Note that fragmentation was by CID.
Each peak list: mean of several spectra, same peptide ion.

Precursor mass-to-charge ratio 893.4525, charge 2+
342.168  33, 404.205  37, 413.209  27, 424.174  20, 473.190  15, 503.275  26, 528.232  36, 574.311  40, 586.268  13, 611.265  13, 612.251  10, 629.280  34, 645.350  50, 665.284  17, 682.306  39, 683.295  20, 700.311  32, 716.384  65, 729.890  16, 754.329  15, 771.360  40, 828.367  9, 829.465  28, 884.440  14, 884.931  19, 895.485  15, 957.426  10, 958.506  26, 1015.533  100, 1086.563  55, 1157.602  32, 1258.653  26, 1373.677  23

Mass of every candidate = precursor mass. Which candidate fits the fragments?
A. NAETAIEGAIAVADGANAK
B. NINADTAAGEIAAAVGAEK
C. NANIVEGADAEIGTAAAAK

The peptide is NINADTAAGEIAAAVGAEK (B). Matching the b and y ions to the spectrum gives 0 for A, 20 for B and 3 for C.

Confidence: near certain, 99%
Assigned peaks:
b3	342.17
y4	404.21
b4	413.21
y5	503.28
b5	528.23
y6	574.31
b6-H2O	611.27
b6-NH3	612.25
b6	629.28
y7	645.35
b7-H2O	682.31
b7-NH3	683.30
b7	700.31
y8	716.38
b8-NH3	754.33
b8	771.36
b9	828.37
y9	829.47
precursor-H2O++	884.44
precursor-NH3++	884.93
b10	957.43
y10	958.51
y11	1015.53
y12	1086.56
y13	1157.60
y14	1258.65
y15	1373.68